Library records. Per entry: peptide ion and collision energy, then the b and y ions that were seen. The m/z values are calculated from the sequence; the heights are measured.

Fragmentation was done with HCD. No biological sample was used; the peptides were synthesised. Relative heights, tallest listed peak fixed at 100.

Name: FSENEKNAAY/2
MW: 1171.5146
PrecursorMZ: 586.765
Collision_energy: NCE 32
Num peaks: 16
182.081 100 y1
235.108 32 b2
253.118 27 y2
425.190 3 b7++
438.198 7 y4
460.709 14 b8++
478.193 7 b4
566.293 21 y5
607.236 14 b5
695.336 10 y6
809.379 20 y7
849.374 11 b7
920.411 36 b8
938.421 18 y8
991.448 17 b9
1025.453 16 y9

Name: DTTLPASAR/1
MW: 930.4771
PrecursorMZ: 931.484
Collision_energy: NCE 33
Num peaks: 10
175.119 26 y1
246.156 5 y2
318.130 10 b3
333.188 4 y3
431.214 3 b4
501.278 19 y5
599.304 2 b6
614.362 6 y6
715.410 5 y7
816.457 100 y8

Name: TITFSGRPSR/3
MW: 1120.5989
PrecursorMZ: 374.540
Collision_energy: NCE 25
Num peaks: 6
215.139 4 b2
330.183 2 y6++
359.204 1 y3
403.717 7 y7++
454.241 100 y8++
510.783 5 y9++

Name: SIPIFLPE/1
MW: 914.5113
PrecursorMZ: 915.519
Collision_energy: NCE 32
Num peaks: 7
201.123 9 b2
245.113 100 y2
298.176 24 b3
411.260 14 b4
558.329 46 b5
671.413 6 b6
715.403 9 y6

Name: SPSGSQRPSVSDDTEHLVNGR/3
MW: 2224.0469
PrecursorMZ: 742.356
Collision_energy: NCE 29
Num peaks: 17
185.092 38 b2
346.183 25 y3
348.201 75 y6++
445.252 75 y4
463.246 38 y8++
520.760 25 y9++
558.336 75 y5
695.395 62 y6
701.316 12 b14++
834.366 50 b16++
890.908 25 b17++
948.962 12 y17++
977.472 50 y18++
1020.988 100 y19++
1185.549 25 b12
1300.576 12 b13
1530.667 25 b15

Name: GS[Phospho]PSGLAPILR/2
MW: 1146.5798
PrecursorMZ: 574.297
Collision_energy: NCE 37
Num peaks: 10
175.119 19 y1
288.203 4 y2
401.287 2 y3
462.287 3 y9++
498.340 50 y4
569.377 52 y5
682.461 15 y6
739.482 55 y7
826.515 100 y8
923.567 3 y9

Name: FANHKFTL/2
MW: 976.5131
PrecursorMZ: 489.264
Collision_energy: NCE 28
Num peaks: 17
132.102 33 y1
219.113 54 b2
233.150 66 y2
323.190 10 y5++
333.156 4 b3
373.193 14 b6++
380.211 73 y6++
415.730 80 y7++
423.716 100 b7++
470.215 16 b4
508.313 30 y4
598.310 48 b5
645.372 34 y5
745.378 55 b6
759.415 55 y6
830.452 27 y7
846.426 20 b7

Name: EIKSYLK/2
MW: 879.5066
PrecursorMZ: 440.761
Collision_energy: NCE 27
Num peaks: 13
147.113 92 y1
243.134 9 b2
260.197 22 y2
319.697 25 y5++
371.229 2 b3
376.239 35 y6++
423.260 27 y3
458.261 3 b4
510.292 81 y4
621.324 7 b5
638.387 100 y5
734.408 13 b6
751.471 6 y6